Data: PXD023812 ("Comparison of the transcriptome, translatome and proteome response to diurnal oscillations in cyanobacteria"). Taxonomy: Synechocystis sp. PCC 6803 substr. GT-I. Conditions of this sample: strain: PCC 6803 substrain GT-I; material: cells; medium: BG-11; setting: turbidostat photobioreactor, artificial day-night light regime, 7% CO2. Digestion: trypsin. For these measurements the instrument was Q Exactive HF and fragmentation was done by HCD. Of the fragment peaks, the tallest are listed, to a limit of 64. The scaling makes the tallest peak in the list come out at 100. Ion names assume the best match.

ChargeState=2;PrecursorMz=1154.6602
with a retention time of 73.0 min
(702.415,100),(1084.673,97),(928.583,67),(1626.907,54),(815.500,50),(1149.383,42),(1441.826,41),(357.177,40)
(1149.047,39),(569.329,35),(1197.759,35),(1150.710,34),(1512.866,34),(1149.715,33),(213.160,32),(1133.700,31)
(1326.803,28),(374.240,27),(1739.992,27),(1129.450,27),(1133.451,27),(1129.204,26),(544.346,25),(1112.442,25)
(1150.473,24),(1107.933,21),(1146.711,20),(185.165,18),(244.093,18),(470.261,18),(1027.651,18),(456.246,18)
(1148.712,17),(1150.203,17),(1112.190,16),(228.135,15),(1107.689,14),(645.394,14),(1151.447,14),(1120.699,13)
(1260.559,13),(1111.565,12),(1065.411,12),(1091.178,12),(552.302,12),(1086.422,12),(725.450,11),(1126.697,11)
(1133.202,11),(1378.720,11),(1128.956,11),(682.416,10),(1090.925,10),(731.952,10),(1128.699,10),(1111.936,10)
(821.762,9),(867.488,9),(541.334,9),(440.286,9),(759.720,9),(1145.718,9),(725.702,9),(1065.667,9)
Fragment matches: 374.240 = y4, 544.346 = y6 +GI, 645.394 = y7 +T, 702.415 = y8 +G, 815.500 = y9 +I, 928.583 = y10 +L, 1027.651 = y11 +V, 1084.673 = y12 +G, 1197.759 = y13 +I, 1326.803 = y14 +E, 1441.826 = y15 +D, 1512.866 = y16 +A, 1626.907 = y17 +N, 1739.992 = y18 +L, 213.160 = b2 +LV, 440.286 = b4 +IN, 569.329 = b5 +E, 682.416 = b6 +L, 867.488 = b8 +NA, 1111.565 = b10 +DE, 552.302 = b5-NH3, 185.165 = a2, 541.334 = a5, 228.135 = internal IN, 244.093 = internal NE, 357.177 = internal INE, 456.246 = internal VINE, 470.261 = internal INEL
Rank 1: LVINELNADEIGVLIGTGIGGLK (99%)
Monoisotopic mass: 2307.3050 Da
Intensity explained: 58%
Protein: 3-oxoacyl-[acyl-carrier-protein] synthase 2 (fabF, P73283)
Protein positions: 94-116
Order not shown by the fragments: L1-V2, I3-N4, G18-I19, G20-K23